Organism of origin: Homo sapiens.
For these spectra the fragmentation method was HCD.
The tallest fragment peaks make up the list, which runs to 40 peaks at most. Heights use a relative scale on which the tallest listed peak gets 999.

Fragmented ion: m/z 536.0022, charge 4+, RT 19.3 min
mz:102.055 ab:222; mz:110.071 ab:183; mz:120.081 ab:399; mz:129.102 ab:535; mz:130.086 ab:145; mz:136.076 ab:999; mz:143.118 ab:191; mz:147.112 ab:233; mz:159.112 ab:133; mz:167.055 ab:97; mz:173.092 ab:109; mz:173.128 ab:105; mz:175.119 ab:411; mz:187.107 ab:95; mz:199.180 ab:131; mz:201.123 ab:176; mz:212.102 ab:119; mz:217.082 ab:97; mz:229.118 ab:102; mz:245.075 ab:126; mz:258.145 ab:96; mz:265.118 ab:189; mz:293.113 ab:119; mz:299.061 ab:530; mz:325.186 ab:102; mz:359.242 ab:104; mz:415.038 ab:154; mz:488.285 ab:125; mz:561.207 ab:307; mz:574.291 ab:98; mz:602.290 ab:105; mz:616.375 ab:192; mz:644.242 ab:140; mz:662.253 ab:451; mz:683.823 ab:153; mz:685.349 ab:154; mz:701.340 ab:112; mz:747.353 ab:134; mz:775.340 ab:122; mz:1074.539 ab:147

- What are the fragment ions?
  175.119 -> y1, 359.242 -> y3, 488.285 -> y4, 616.375 -> y5, 1074.539 -> y9, 602.290 -> y10^2+, 683.823 -> y11^2+, 561.207 -> b4, 662.253 -> b5, 775.340 -> b6, 644.242 -> b5-H2O, 217.082 -> int. DT, 245.075 -> int. ED, 258.145 -> int. KE, 265.118 -> int. YE-CO, 293.113 -> int. YE, 102.055 -> immonium E, 136.076 -> immonium Y

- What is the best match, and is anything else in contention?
  [Carbamyl]-MRDDTIYEDEDVKEAIR (high)

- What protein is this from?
  Cytochrome b-c1 complex subunit 7 (UQCRB, P14927), residues 33 to 49.

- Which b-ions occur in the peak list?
  b4, b5 and b6.

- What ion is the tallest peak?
  Peak at m/z 136.076, assigned immonium Y: the immonium ion of tyrosine.